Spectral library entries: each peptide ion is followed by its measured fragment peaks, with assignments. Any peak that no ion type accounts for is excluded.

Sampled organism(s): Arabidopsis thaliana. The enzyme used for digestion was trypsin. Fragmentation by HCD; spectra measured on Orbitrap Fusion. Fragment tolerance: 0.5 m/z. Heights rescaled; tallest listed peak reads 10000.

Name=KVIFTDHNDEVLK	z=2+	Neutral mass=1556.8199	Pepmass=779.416
228.24	1547 b2
260.19	4615 y2
313.28	1074 a3
323.29	1165 b3-H2O
341.31	2972 b3
359.31	1587 y3 or y6 2+
460.46	1011 a4
488.44	2368 y4 or b4
586.54	2054 y5-NH3
600.62	8595 b10 2+ or y10-H2O 2+
603.38	1032 y5
609.43	2496 y10 2+
649.95	3097 b11 2+
666.13	10000 y11 2+
704.44	1549 b6
715.52	1452 y12 2+
717.54	2149 y6
854.63	4653 y7
855.60	1423 y7 13C
969.72	2581 y8
970.68	1187 y8 13C
1053.61	956 b9-NH3 or y9-NH3
1070.73	6609 y9
1199.83	3214 b10
1200.80	2202 b10 13C
1217.86	8301 y10
1218.84	4192 y10 13C
1298.90	2779 b11
1299.94	2187 b11 13C
1330.94	4037 y11
1331.96	3569 y11 13C
Assignment confidence: secure

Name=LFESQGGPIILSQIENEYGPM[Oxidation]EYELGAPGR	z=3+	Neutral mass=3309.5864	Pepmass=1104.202
261.19	1396 b2
312.20	1987 y3-NH3
329.22	10000 y3
390.36	684 b3
400.41	1133 y4
457.37	3582 y5
477.41	779 b4
570.37	3213 y6
571.33	967 y6 13C
618.31	783 y11 2+
699.40	2217 y7
700.45	973 y7 13C
702.35	989 b7-NH3
862.58	2413 y8
863.53	1581 y8 13C
901.54	712 a9
929.64	1573 b9
930.66	1017 b9 13C
991.62	1755 y9
1042.76	1133 b10
1043.67	843 b10 13C
1138.84	861 y10 or b11-NH3
1235.75	1187 y11
1292.78	1617 y12
1293.82	1437 y12 13C
Assignment confidence: secure